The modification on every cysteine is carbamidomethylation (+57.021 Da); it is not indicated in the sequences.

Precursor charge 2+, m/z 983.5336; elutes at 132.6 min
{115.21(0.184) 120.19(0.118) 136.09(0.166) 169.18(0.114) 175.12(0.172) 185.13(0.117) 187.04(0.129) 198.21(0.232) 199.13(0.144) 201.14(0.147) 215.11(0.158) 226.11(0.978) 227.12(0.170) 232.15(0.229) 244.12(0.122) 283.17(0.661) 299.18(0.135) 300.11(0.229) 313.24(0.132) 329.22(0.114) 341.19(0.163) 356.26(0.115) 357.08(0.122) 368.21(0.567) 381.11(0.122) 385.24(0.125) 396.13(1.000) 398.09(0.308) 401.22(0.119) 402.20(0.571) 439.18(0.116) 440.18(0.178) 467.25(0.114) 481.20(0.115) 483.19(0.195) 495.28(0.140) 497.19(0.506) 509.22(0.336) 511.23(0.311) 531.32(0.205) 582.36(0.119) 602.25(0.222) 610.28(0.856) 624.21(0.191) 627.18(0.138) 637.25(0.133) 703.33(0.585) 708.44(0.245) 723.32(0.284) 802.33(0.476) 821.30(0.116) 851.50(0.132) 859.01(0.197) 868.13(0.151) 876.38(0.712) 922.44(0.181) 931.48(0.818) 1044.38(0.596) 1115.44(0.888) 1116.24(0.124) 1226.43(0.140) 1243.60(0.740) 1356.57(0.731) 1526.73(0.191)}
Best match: VDPQGIIQAIEVTAEGIGR
Posterior probability: 99%
PTMs: none; Elemental formula: C85H144N24O29; Calculated monoisotopic mass: 1965.0531 Da; Error: -0.2 ppm; Bond coverage: 15 of 18; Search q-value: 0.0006; Neutral mass: 1965.053 Da; Residues whose order the peaks leave open: V1-D2, P3-Q4, G16-I17
Annotated peaks: y11 (1115.44), b6 (610.28), y9 (931.48), y12 (1243.60), y13 (1356.57), y17^2+ (876.38), y10 (1044.38), y7 (703.33), y4 (402.20), b5 (497.19), y8 (802.33), b7 (723.32), y2 (232.15), y6 (602.25), y5 (531.32), y15 (1526.73), b9 (922.44), b4 (440.18), y1 (175.12), b2 or y2-NH3 (215.11), b8 (851.50), a2 (187.04), y4-NH3 (385.24), a6 (582.36)

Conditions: Organism(s): Salmonella phage SPN3US. Conditions of this sample: material: cells; medium: M9CA medium with glucose. Digested with trypsin. Acquisition instrument: Orbitrap Fusion Lumos. Fragments were measured at unit resolution, so match them within 0.5 m/z.